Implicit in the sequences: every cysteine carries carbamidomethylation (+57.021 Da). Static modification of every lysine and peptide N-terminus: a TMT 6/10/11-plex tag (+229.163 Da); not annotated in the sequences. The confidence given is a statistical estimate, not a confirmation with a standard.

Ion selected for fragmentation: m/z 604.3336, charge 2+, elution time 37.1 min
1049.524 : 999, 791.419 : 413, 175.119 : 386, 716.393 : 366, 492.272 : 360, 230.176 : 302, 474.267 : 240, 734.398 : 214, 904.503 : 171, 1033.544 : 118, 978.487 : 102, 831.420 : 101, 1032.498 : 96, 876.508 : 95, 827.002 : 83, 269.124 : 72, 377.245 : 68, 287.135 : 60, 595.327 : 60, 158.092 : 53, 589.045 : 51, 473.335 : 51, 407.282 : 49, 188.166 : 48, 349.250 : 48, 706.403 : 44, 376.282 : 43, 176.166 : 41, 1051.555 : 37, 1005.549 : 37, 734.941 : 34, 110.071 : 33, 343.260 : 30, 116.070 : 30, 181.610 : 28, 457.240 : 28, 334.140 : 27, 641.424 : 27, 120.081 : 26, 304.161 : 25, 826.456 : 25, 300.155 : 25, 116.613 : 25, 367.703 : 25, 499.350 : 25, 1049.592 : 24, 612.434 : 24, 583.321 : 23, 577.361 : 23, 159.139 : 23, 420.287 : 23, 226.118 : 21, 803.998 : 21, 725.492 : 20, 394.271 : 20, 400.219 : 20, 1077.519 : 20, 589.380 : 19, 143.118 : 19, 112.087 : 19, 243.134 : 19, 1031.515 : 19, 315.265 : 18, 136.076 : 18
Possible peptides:
1) FDLEGLER, high
Modifications: only the fixed ones | Monoisotopic mass: 1206.6447 Da | Precursor error: +6.5 ppm | Matched intensity: 54% | Bond coverage: 6 of 7 | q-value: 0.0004 | Measured neutral mass: 1206.653 Da | Peptide ends: one end was not made by the enzyme | Order taken from the database: L3-E4
Peak identities: immonium R-17 at 112.087, immonium F at 120.081, y(1)-17 at 158.092, y(1) at 175.119, internal LE at 243.134, y(2)-17 at 287.135, internal LEG at 300.155, y(2) at 304.161, a(1) at 349.250, b(1) at 377.245, y(3)-17 at 400.219, y(4)-17 at 457.240, y(4) at 474.267, b(2) at 492.272, a(3) at 577.361, parent-18^2+ at 595.327, a(4) at 706.403, y(6) at 716.393, b(4) at 734.398, b(5) at 791.419, y(7) at 831.420, a(6) at 876.508, b(6) at 904.503, a(7) at 1005.549, b(7) at 1033.544

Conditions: Species: Escherichia coli. Sample conditions: strain: DH5-alpha; material: cell lysate digest; medium: LB broth. Cleaved with trypsin. Fragmentation: HCD; instrument: Orbitrap Fusion.